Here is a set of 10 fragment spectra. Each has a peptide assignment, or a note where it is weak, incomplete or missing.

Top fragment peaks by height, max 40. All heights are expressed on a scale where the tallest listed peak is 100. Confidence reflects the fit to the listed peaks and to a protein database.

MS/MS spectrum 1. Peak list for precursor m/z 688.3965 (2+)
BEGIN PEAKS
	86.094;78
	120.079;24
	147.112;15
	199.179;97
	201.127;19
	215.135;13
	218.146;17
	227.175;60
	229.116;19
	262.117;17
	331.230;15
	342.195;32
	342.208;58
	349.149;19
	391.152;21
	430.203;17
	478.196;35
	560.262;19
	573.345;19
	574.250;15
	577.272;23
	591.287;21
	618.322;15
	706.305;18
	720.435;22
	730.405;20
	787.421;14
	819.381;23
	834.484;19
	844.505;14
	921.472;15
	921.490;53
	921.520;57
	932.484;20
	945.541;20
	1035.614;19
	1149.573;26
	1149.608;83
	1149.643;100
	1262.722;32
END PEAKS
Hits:
1. ILDLSNFEILAK 0.99
Molecular formula: C64H106N14O19 | Intensity explained: 55% | Backbone bonds with an ion: 10 of 11 | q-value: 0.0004 | From protein: Dual E2 ubiquitin-conjugating enzyme/E3 ubiquitin-protein ligase BIRC6 (BIRC6, Q9NR09) | Measured neutral mass: 1374.778 Da
Matched peaks: imm(L/I) at 86.094; imm(F) at 120.079; y1 at 147.112; a2 at 199.179; y2-NH3 at 201.127; y2 at 218.146; b2 at 227.175; int(LD) at 229.116; int(NF) at 262.117; y3 at 331.230; b3 at 342.208; int(SNF) at 349.149; y6 at 720.435; y7 at 834.484; y8 at 921.490; b8 at 932.484; y10 at 1149.608; y11 at 1262.722

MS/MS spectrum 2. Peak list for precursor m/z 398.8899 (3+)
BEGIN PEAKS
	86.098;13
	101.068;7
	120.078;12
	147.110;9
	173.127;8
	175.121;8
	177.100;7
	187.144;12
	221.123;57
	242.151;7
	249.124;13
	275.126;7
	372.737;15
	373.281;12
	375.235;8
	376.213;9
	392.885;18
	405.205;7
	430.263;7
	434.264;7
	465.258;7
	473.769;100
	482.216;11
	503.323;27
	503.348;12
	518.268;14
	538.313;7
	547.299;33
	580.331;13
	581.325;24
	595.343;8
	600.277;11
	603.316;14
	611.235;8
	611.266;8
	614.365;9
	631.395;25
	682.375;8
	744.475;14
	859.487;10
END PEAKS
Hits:
1. TFSDLQSLRK 0.99
Molecular formula: C52H87N15O17 | Intensity explained: 60% | Backbone bonds with an ion: 7 of 9 | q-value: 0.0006 | From protein: LINE-1 type transposase domain-containing protein 1 (L1TD1, Q5T7N2) | Measured neutral mass: 1193.648 Da
Matched peaks: imm(L/I) at 86.098; imm(F) at 120.078; y1 at 147.110; a2 at 221.123; b2 at 249.124; y6^2 at 372.737; precursor-H2O^3 at 392.885; y8-NH3^2 at 465.258; y8^2 at 473.769; y4 at 503.323; y9^2 at 547.299; y5-NH3 at 614.365; y5 at 631.395; y6 at 744.475; y7 at 859.487

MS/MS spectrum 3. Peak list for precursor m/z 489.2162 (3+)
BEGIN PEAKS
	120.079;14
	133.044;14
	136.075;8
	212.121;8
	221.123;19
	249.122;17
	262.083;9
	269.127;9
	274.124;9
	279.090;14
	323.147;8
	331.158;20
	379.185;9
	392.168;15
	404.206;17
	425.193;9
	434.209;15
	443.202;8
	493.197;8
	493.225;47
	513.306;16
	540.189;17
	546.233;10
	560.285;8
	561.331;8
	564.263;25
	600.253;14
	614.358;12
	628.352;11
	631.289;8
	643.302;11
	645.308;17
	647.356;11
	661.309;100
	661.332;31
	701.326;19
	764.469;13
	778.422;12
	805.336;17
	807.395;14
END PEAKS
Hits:
1. TFQGPNC(cam)PATC(cam)GR 0.99
Molecular formula: C59H92N20O20S2 | Intensity explained: 53% | Backbone bonds with an ion: 7 of 12 | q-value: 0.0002 | From protein: Angio-associated migratory cell protein (AAMP, Q13685) | Measured neutral mass: 1464.627 Da
Matched peaks: imm(F) at 120.079; imm(C(cam)) at 133.044; b2 at 249.122; int(GPN) at 269.127; y5-NH3^2 at 274.124; y6^2 at 331.158; y3 at 392.168; b4 at 434.209; y4 at 493.225; y5 at 564.263; y11-H2O^2 at 600.253; y6-H2O at 643.302; b6 at 645.308; y6 at 661.309; b7 at 805.336

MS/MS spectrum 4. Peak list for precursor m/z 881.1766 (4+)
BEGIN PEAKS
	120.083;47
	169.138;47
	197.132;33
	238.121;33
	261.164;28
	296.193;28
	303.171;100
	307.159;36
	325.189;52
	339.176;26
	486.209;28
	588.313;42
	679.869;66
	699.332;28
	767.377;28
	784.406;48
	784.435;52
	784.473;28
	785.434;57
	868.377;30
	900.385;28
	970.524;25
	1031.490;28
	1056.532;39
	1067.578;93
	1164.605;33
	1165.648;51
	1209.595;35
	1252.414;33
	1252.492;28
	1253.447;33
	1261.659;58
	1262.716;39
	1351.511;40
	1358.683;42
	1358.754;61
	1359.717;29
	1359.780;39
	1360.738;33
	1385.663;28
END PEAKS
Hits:
1. FQNSSVEDDDDVVFIEPVQPPPPSVPVVADQR 0.60
Measured neutral mass: 3520.677 Da
Matched peaks: imm(F) at 120.083; int(VPV) at 296.193; y2 at 303.171; y5 at 588.313; y13^2 at 679.869; y7 at 784.435; y9 at 970.524; y10 at 1067.578; y12 at 1261.659; b12 at 1351.511; y13 at 1358.754

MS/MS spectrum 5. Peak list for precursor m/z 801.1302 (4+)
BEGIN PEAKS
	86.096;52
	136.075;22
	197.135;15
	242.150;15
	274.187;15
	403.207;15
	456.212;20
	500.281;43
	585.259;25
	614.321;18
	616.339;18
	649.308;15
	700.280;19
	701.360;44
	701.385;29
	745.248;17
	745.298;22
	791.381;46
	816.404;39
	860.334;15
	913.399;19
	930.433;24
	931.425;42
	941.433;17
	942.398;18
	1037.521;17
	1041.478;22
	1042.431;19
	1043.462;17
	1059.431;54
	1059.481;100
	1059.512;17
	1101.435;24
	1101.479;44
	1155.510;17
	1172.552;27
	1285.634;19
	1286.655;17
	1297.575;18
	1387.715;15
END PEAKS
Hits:
1. LQDPKDDEC(cam)PVVNAYATLIENDSNPEVR 0.90
Molecular formula: C135H213N37O51S | Intensity explained: 51% | Backbone bonds with an ion: 12 of 27 | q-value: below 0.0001 | From protein: Condensin complex subunit 3 (NCAPG, Q9BPX3) | Measured neutral mass: 3200.492 Da
Matched peaks: imm(L/I) at 86.096; imm(Y) at 136.075; b2 at 242.150; y2 at 274.187; int(DPKD) at 456.212; y4 at 500.281; y5 at 614.321; y6 at 701.360; y8-NH3 at 913.399; y8 at 930.433; b8 at 941.433; y9-H2O at 1041.478; y9-NH3 at 1042.431; y9 at 1059.481; b9 at 1101.435; y10-NH3 at 1155.510; y10 at 1172.552; y11 at 1285.634; b11 at 1297.575

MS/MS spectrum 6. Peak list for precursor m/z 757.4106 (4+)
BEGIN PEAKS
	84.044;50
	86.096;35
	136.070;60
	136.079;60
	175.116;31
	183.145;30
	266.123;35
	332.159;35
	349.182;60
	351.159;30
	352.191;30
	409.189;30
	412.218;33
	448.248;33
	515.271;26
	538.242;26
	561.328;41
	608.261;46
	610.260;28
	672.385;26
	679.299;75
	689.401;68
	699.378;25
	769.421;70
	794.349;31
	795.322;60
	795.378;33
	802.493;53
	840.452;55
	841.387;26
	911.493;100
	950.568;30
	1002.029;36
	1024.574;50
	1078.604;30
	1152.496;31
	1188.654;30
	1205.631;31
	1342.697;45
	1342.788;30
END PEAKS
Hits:
1. KQQELAAAALYQQLQHQQFLQLVSSR 0.90
Molecular formula: C134H216N40O40 | Intensity explained: 52% | Backbone bonds with an ion: 11 of 25 | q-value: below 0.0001 | From protein: GRB10-interacting GYF protein 1 (GIGYF1, O75420) | Measured neutral mass: 3025.613 Da
Matched peaks: imm(E-H2O) at 84.044; imm(L/I) at 86.096; y1 at 175.116; int(QH) at 266.123; y3-NH3 at 332.159; y3 at 349.182; b8-NH3^2 at 412.218; y4 at 448.248; y5 at 561.328; y6 at 689.401; b7 at 769.421; y7 at 802.493; b8 at 840.452; b9 at 911.493; y16^2 at 1002.029; b10 at 1024.574; y10-NH3 at 1188.654; y11 at 1342.697

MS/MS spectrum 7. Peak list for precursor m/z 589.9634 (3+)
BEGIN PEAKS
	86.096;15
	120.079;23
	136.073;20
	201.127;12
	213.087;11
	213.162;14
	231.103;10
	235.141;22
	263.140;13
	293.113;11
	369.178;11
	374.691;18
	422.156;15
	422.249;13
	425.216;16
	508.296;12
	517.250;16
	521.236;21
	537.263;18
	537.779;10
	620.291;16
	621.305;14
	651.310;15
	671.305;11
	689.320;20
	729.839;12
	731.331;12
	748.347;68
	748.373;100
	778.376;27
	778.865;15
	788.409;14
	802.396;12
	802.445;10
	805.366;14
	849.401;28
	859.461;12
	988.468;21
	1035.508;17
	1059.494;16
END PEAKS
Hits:
1. VYEEVLSVTPNDGFAK 0.90
Molecular formula: C80H122N18O27 | Intensity explained: 51% | Backbone bonds with an ion: 7 of 15 | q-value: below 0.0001 | From protein: Aspartyl/asparaginyl beta-hydroxylase (ASPH, Q12797) | Measured neutral mass: 1766.868 Da
Matched peaks: imm(L/I) at 86.096; imm(F) at 120.079; imm(Y) at 136.073; y2-NH3 at 201.127; a2 at 235.141; b2 at 263.140; int(YE) at 293.113; y7^2 at 374.691; int(YEE) at 422.156; y8^2 at 425.216; y5 at 537.263; b5 at 620.291; y6 at 651.310; y7-NH3 at 731.331; y7 at 748.373; b7-H2O at 802.396; y8 at 849.401; y10 at 1035.508

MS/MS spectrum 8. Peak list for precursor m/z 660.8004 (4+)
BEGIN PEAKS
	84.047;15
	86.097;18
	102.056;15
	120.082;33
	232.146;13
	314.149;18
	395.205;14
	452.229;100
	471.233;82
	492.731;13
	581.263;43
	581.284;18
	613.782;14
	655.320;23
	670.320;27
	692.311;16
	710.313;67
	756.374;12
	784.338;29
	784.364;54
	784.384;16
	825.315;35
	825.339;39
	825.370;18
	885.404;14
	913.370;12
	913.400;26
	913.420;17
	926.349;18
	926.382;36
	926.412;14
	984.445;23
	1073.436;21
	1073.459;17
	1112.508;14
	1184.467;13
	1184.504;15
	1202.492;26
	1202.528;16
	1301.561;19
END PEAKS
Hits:
1. ARENPSEEAQNLVEFTDEEGYGR 0.99
Molecular formula: C110H166N32O44 | Intensity explained: 74% | Backbone bonds with an ion: 16 of 22 | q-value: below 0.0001 | From protein: Splicing factor 3A subunit 3 (SF3A3, Q12874) | Measured neutral mass: 2639.172 Da
Matched peaks: imm(L/I) at 86.097; imm(E) at 102.056; imm(F) at 120.082; int(AQN) at 314.149; y3 at 395.205; y4 at 452.229; b4 at 471.233; b9^2 at 492.731; y5 at 581.263; b11^2 at 613.782; b6 at 655.320; b12^2 at 670.320; y6-H2O at 692.311; y6 at 710.313; b7 at 784.364; y7 at 825.339; a8 at 885.404; b8 at 913.400; y8 at 926.382; b9 at 984.445; y9 at 1073.459; b10 at 1112.508; y10-H2O at 1184.504; y10 at 1202.492; y11 at 1301.561

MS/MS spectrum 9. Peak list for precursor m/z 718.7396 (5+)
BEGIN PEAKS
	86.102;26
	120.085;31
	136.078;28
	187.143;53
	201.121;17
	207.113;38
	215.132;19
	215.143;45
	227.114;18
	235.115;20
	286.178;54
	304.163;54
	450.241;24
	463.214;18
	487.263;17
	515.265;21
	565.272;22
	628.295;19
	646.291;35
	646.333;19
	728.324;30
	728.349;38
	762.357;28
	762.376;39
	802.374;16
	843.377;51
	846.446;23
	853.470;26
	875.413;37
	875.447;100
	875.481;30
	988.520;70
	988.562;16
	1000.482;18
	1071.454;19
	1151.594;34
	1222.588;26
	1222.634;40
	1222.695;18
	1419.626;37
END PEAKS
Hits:
1. RSAAEMYGSVTEHPSPSPLLSSSFDLDYDFQR 0.90
Molecular formula: C157H233N41O54S | Intensity explained: 31% | Backbone bonds with an ion: 10 of 31 | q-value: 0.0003 | From protein: Heterogeneous nuclear ribonucleoproteins C1/C2 (HNRNPC, P07910) | Measured neutral mass: 3588.662 Da
Matched peaks: imm(Y) at 136.078; b2-NH3 at 227.114; y3 at 450.241; int(SFDL) at 463.214; a5 at 487.263; b5 at 515.265; y4 at 565.272; b6-H2O at 628.295; b6 at 646.291; y5 at 728.324; b22^3 at 762.376; b15^2 at 802.374; y6 at 843.377; y8 at 1071.454; b13 at 1419.626

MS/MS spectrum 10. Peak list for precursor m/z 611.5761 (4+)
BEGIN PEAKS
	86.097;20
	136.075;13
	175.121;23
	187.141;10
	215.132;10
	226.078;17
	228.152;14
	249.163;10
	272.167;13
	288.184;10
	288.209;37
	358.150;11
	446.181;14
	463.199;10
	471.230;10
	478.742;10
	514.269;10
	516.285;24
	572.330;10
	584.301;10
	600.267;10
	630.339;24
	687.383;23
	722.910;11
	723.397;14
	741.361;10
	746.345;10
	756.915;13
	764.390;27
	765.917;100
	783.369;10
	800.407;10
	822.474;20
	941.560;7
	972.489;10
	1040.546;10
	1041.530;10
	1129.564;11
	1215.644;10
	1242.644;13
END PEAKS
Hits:
1. ENGPTLSTISALLDELRDTELR 0.60
Measured neutral mass: 2442.275 Da
Matched peaks: imm(L/I) at 86.097; y1 at 175.121; b2-H2O at 226.078; int(ISA) at 272.167; y2 at 288.209; int(DELR) at 514.269; y8^2 at 516.285; y10^2 at 630.339; y13-H2O^2 at 756.915; y13^2 at 765.917; b8-NH3 at 783.369; y14^2 at 822.474; y9-NH3 at 1129.564; y10-NH3 at 1242.644

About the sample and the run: Sample source (organism): Homo sapiens. Shotgun proteome profiling of a human induced pluripotent stem cell line using a long monolithic silica C18 column without prefractionation. Replicate injections were measured to build a protein database; no experimental comparison is designed. The peptides result from digestion with trypsin. Tandem mass spectra were obtained on TripleTOF 5600.